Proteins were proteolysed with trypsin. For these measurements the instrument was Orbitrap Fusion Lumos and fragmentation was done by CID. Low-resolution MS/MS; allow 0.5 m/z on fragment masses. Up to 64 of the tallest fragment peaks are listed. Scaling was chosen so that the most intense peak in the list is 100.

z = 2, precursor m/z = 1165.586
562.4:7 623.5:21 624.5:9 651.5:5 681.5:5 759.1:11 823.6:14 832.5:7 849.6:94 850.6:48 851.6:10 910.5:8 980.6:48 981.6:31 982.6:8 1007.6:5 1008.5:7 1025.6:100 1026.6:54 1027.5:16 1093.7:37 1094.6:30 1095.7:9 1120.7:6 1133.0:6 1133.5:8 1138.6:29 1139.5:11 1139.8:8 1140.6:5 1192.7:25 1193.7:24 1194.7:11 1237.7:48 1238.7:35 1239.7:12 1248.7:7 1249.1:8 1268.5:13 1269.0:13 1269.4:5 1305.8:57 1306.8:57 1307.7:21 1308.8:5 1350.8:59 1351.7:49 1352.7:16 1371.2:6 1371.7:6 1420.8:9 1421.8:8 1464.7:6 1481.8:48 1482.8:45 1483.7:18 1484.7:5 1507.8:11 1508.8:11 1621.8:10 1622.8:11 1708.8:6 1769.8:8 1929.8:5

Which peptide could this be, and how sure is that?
{"[TMT6plex]-ATC[Carbamidomethyl]FNSDIVLMPELSTFR": "confident, 99%"}

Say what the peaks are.
562.4 b3+, 623.5 y5+, 624.5 y5+ 13C, 681.5 a4+, 823.6 b5+, 832.5 y7-NH3+, 849.6 y7+, 850.6 y7+ 13C, 910.5 b6+, 980.6 y8+, 981.6 y8+ 13C, 1007.6 b7-H2O+, 1008.5 b7-NH3+, 1025.6 b7+, 1026.6 b7+ 13C, 1093.7 y9+, 1094.6 y9+ 13C, 1120.7 b8-H2O+, 1138.6 b8+, 1139.5 b8+ 13C, 1192.7 y10+, 1193.7 y10+ 13C, 1237.7 b9+, 1238.7 b9+ 13C, 1305.8 y11+, 1306.8 y11+ 13C, 1350.8 b10+, 1351.7 b10+ 13C, 1420.8 y12+, 1421.8 y12+ 13C, 1464.7 b11-NH3+, 1481.8 b11+, 1482.8 b11+ 13C, 1507.8 y13+, 1508.8 y13+ 13C, 1621.8 y14+, 1622.8 y14+ 13C

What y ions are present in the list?
y5, y7, y8, y9, y10, y11, y12, y13 and y14.

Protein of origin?
Lengsin (LGSN, Q5TDP6, Homo sapiens), residues 140 to 157 (not unique: other genes encoding it, 1).

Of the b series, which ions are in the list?
b3, b5, b6, b7, b8, b9, b10 and b11.